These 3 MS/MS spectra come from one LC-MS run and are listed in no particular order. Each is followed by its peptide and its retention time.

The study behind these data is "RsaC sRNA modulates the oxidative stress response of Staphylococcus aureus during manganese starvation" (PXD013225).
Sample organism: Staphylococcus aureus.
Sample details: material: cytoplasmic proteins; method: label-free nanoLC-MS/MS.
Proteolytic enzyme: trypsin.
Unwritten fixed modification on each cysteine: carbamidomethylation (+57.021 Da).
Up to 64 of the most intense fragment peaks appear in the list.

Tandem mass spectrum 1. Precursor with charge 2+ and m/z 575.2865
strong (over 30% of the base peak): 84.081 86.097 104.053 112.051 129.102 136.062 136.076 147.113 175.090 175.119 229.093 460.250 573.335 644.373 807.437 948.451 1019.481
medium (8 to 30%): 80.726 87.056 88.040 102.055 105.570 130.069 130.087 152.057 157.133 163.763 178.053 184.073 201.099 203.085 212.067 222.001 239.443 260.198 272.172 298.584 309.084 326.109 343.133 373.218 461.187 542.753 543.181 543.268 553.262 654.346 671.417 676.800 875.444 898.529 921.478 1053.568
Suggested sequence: NNNYAISTPR (confidence 99%)
Assigned peaks: y1 (175.12), y2 (272.17), y3 (373.22), y4 (460.25), y5 (573.34), y6 (644.37), y7 (807.44), y8 (921.48), b2 (229.09), b3 (343.13), b2-NH3 (212.07), b3-NH3 (326.11), a1 (87.06), a2 (201.10), imm. L/I (86.10), imm. Y (136.08)
tR = 57.5 min

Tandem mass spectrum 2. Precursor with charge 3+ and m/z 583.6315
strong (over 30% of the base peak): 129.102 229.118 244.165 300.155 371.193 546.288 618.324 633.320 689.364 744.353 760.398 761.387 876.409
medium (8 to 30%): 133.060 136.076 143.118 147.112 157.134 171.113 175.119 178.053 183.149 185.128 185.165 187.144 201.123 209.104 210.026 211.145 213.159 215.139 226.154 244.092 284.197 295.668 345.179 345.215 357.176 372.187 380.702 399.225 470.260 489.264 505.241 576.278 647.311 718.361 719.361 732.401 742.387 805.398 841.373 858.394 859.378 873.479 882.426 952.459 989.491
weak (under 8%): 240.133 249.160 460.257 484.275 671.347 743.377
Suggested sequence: N[Deamidated]GKGFIAALDQSGGSTPK (confidence 95%)
Assigned peaks: y1 (147.11), y2 (244.17), y3 (345.22), y5 (489.26), y6 (546.29), y7 (633.32), y8 (761.39), y9 (876.41), y10 (989.49), b5 (505.24), b6 (618.32), b7 (689.36), b7(2+) (345.18), b8 (760.40), b8(2+) (380.70), b9 (873.48), y1-H2O (129.10), y2-H2O (226.15), y8-NH3 (744.35), y9-H2O (858.39), y9-NH3 (859.38), b7-H2O (671.35), b8-H2O (742.39), b8-NH3 (743.38), b8-NH3(2+) (372.19), a8 (732.40), IA-CO internal (157.13), IA internal (185.13), LD-CO internal (201.12), LD internal (229.12), DQ internal (244.09), ALD internal (300.16), LDQ internal (357.18), AALD internal (371.19)
tR = 101.9 min

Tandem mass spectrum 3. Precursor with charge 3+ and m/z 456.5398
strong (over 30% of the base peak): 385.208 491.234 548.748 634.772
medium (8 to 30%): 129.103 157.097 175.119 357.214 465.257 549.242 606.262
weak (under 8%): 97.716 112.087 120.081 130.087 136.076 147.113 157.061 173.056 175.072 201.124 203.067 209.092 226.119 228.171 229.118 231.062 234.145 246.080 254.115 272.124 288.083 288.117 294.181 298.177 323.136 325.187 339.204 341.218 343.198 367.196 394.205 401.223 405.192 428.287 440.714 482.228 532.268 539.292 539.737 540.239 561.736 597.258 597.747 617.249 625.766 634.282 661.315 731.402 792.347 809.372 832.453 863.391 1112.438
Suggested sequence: VGN[Deamidated]DTAMEMSRR (confidence 99%)
Assigned peaks: y1 (175.12), y6 (809.37), y6(2+) (405.19), y7(2+) (440.71), y8(2+) (491.23), y9(2+) (548.75), y10(2+) (606.26), y11(2+) (634.77), b2 (157.10), b3 (272.12), y3-NH3 (401.22), y4-NH3 (532.27), y5-NH3 (661.32), y6-NH3 (792.35), y7-NH3 (863.39), y8-H2O(2+) (482.23), y9-H2O(2+) (539.74), y9-NH3(2+) (540.24), y10-NH3(2+) (597.75), y11-H2O(2+) (625.77), b3-H2O (254.12), a2 (129.10), GN[Deamidated] internal (173.06), N[Deamidated]D-CO internal (203.07), N[Deamidated]D internal (231.06), GN[Deamidated]D internal (288.08), DTA internal (288.12), imm. R-NH3 (112.09)
tR = 56.8 min